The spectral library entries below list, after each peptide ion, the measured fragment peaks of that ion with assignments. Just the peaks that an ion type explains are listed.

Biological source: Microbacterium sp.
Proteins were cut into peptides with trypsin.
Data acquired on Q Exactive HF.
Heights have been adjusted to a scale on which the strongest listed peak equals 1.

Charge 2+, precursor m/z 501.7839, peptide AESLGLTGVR
72.081: 0.084 "imm V"; 74.061: 0.035 "imm T"; 84.045: 0.044 "imm E-H2O"; 86.097: 0.276 "imm L/I"; 102.055: 0.207 "imm E";
143.118: 0.058 "LG-CO internal"; 158.093: 0.034 "y1-NH3"; 171.112: 0.012 "LG internal"; 173.092: 0.640 "a2"; 173.128: 0.247 "SL-CO internal";
175.119: 0.216 "y1"; 187.144: 1.000 "LT-CO internal"; 199.071: 0.020 "ES-H2O internal"; 201.087: 0.563 "b2"; 201.123: 0.057 "SL internal";
215.139: 0.184 "LT internal"; 217.083: 0.013 "ES internal"; 240.135: 0.019 "SLG-H2O internal"; 258.145: 0.053 "SLG internal"; 270.108: 0.240 "b3-H2O";
288.119: 0.202 "b3"; 331.209: 0.100 "y3"; 383.191: 0.033 "b4-H2O"; 415.230: 0.039 "y4-NH3"; 432.256: 0.224 "y4";
545.338: 0.113 "y5"; 584.354: 0.012 "y6-H2O"; 585.330: 0.013 "y6-NH3"; 602.362: 0.774 "y6"; 715.448: 0.177 "y7";
802.479: 0.560 "y8"
Confidence: 0.99

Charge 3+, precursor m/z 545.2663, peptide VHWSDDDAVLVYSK
129.102: 1.000 "y1-H2O"; 130.086: 0.194 "y1-NH3"; 136.076: 0.872 "imm Y"; 147.113: 0.508 "y1"; 185.165: 0.134 "VL-CO internal";
213.160: 0.244 "VL internal"; 216.133: 0.147 "y2-H2O"; 234.144: 0.540 "y2"; 237.133: 0.509 "b2"; 397.208: 0.632 "y3";
496.276: 0.236 "y4"; 609.359: 0.567 "y5"; 855.316: 0.223 "b7"; 926.373: 0.528 "b8"
Confidence: 0.99

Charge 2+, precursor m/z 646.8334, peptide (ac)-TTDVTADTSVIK
129.102: 1.000 "y1-H2O"; 130.087: 0.290 "y1-NH3"; 144.066: 0.390 "b1"; 147.113: 0.441 "y1"; 227.102: 0.279 "b2-H2O";
260.196: 0.140 "y2"; 342.128: 0.394 "b3-H2O"; 360.140: 0.439 "b3"; 547.346: 0.124 "y5"; 662.372: 0.119 "y6";
733.412: 0.284 "y7"; 834.457: 0.915 "y8"; 933.524: 0.131 "y9"; 1048.543: 0.096 "y10"
Confidence: 0.99